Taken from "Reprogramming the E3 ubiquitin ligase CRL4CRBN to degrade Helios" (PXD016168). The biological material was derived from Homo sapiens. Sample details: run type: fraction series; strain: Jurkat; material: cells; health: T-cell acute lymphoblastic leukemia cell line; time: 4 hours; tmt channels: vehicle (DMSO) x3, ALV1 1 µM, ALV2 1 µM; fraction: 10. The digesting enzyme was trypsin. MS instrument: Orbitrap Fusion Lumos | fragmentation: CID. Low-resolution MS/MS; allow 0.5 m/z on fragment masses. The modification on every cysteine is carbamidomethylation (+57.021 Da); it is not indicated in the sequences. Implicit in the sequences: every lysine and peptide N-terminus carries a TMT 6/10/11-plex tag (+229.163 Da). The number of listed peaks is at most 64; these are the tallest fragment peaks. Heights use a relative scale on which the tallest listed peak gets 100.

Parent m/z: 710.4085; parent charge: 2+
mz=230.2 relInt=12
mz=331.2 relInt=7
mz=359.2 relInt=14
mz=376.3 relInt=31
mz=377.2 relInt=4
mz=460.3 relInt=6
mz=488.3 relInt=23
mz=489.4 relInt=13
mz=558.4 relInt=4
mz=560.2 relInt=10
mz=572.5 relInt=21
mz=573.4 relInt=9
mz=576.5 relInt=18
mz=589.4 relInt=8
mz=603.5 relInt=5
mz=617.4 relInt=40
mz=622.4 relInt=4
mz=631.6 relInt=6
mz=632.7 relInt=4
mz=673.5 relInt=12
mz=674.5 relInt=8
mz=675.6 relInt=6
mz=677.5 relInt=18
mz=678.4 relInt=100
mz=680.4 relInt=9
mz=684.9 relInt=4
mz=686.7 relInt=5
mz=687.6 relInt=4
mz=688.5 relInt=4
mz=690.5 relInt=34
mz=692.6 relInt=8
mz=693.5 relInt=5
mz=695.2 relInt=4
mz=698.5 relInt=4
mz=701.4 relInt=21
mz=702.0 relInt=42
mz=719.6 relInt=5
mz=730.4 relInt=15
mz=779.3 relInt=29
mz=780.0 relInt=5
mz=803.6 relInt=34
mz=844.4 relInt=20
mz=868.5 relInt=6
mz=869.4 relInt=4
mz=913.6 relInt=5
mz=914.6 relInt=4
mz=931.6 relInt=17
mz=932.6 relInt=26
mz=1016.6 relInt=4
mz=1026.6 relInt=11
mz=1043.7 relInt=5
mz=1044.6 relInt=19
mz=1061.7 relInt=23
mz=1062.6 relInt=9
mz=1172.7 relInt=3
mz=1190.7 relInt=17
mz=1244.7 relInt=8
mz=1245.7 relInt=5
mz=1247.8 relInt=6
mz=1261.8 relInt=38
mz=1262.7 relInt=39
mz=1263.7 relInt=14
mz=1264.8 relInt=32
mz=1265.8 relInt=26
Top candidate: EEELNSLK
Assignment confidence: 0.99
Other contenders: n/a
Mods: only the fixed ones
Elemental formula: C56[13C]8H108N12[15N]2O21
Mass error: +0.1 ppm
Bonds covered: 7 of 7
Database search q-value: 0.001
Source protein: Adenylyltransferase and sulfurtransferase MOCS3 (MOCS3, O95396)
Species: Homo sapiens
Order taken from the database: none
Interpreted peaks: 376.3 y1, 489.4 y2, 576.5 y3, 690.5 y4, 803.6 y5, 932.6 y6, 1061.7 y7, 359.2 b1, 488.3 b2, 617.4 b3, 730.4 b4, 844.4 b5, 931.6 b6, 558.4 y3-H2O, 673.5 y4-NH3, 1043.7 y7-H2O, 913.6 b6-H2O, 1026.6 b7-H2O, 331.2 a1, 460.3 a2, 589.4 a3, 1016.6 a7, 1044.6 b7 or y7-NH3, 701.4 precursor-H2O^2, 377.2 y1 13C, 1062.6 y7 13C